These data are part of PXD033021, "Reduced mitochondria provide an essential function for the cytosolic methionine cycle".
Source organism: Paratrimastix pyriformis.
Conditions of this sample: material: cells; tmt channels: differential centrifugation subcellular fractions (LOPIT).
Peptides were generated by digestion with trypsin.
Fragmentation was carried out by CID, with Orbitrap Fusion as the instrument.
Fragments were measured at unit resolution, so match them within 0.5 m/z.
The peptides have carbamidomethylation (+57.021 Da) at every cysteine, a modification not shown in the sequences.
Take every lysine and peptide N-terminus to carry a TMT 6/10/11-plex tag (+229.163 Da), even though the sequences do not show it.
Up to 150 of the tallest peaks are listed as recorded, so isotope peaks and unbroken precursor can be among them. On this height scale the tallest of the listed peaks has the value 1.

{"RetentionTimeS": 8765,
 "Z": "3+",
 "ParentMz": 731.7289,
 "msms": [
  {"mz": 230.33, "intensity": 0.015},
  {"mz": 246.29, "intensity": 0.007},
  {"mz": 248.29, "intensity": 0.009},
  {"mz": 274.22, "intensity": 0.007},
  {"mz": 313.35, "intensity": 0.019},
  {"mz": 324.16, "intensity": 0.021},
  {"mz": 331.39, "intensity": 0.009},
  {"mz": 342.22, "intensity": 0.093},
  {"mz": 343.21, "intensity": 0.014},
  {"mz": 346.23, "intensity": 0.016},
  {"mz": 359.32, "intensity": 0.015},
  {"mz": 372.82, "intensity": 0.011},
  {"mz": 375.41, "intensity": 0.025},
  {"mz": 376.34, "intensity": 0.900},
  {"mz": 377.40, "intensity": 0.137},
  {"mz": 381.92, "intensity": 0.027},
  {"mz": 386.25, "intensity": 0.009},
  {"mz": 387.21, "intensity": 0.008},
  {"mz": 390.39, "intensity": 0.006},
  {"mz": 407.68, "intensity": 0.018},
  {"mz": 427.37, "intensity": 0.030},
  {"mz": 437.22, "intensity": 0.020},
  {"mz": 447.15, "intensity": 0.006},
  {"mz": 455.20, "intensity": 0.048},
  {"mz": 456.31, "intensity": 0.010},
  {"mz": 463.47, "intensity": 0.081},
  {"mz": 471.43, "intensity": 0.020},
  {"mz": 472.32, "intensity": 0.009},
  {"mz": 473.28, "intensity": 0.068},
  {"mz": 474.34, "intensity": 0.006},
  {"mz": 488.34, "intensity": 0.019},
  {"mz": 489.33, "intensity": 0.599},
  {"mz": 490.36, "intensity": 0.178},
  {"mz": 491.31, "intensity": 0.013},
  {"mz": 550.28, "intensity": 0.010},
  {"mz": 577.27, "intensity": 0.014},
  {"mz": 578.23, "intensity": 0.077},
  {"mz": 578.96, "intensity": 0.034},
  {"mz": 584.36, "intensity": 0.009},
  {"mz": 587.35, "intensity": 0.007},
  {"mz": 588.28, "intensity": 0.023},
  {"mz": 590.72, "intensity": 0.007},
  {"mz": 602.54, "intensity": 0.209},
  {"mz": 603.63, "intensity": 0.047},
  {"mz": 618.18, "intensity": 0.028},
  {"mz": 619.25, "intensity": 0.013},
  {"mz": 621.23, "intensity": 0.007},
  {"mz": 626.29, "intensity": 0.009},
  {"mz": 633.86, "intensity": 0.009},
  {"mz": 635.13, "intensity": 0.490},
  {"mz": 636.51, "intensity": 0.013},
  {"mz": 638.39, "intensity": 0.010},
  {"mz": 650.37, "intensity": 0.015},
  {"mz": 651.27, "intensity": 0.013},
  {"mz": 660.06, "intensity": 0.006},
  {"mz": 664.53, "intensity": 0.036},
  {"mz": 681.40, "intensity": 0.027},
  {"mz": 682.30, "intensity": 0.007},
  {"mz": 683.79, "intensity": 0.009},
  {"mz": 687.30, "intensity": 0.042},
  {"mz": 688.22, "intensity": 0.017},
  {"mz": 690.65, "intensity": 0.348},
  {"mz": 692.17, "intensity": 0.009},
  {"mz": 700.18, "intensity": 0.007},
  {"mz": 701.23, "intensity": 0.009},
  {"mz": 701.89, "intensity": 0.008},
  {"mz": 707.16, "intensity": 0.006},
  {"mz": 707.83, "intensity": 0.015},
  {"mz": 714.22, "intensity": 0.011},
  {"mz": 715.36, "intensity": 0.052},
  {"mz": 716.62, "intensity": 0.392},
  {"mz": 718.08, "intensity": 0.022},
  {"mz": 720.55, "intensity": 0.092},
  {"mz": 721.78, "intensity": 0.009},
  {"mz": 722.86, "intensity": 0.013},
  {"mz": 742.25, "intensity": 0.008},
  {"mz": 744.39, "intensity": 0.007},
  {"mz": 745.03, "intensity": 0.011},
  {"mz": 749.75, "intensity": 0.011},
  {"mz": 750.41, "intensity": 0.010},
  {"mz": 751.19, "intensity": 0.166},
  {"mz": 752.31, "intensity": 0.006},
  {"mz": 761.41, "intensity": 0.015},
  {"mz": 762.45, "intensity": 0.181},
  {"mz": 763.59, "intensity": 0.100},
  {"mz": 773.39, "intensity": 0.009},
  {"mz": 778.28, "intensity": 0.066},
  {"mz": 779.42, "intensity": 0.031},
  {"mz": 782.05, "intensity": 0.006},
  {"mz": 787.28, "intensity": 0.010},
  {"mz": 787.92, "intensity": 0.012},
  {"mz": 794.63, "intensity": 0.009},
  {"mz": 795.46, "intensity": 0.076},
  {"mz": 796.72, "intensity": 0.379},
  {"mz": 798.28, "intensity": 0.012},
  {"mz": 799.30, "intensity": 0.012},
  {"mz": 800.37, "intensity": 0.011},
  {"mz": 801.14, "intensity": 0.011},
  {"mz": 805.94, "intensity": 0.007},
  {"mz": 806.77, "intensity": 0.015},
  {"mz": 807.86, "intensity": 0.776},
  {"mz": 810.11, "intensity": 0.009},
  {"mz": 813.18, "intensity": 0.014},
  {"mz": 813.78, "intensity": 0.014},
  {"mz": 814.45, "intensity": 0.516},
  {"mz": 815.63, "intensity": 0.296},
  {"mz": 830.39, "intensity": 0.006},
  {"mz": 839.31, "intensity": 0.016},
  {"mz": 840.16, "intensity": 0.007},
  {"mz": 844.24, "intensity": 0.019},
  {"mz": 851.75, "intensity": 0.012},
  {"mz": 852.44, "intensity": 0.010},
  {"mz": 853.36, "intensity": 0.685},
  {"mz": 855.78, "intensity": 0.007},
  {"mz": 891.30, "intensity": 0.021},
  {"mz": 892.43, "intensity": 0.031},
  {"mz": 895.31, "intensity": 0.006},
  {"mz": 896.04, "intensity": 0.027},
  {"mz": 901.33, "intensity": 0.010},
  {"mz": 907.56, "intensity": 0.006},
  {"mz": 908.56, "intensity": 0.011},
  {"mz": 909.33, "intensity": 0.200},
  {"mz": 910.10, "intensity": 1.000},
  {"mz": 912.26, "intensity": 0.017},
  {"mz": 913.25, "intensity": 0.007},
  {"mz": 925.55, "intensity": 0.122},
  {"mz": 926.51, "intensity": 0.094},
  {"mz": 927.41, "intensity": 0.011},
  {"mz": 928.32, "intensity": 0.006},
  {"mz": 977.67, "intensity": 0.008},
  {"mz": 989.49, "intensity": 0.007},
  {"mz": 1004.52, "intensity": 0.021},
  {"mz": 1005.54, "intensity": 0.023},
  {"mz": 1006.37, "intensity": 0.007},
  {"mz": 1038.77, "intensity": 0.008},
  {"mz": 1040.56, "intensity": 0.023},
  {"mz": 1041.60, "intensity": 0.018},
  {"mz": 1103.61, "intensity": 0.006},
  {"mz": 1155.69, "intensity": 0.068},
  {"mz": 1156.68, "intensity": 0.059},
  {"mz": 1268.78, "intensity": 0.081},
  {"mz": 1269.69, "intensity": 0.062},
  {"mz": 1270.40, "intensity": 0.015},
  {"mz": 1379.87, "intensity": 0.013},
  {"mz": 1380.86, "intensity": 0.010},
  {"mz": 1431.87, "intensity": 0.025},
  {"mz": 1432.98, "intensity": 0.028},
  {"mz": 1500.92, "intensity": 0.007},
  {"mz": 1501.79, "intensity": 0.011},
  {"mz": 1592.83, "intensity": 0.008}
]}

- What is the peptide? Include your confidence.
  * GMAPEVPEDIYCLIK, 99%

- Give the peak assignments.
  376.34,y1
377.40,y1 iso1
381.92,y4(2+)
463.47,y5(2+)
489.33,b3 or y2
578.23,b9(2+)
602.54,y3
603.63,y3 iso1
635.13,b10(2+)
681.40,y9-18(2+)
690.65,y9(2+)
715.36,b5
716.62,b11(2+)
762.45,y4
763.59,y4 iso1
795.46,y11-18(2+)
796.72,b12(2+)
814.45,b6
815.63,b6 iso1
853.36,y12(2+) or b13(2+)
909.33,b14(2+)
925.55,y5
1040.56,b8
1041.60,b8 iso1
1155.69,b9
1156.68,b9 iso1
1268.78,b10
1269.69,b10 iso1
1431.87,b11
1432.98,b11 iso1

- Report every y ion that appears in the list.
  y1, y3, y4, y5 and y9.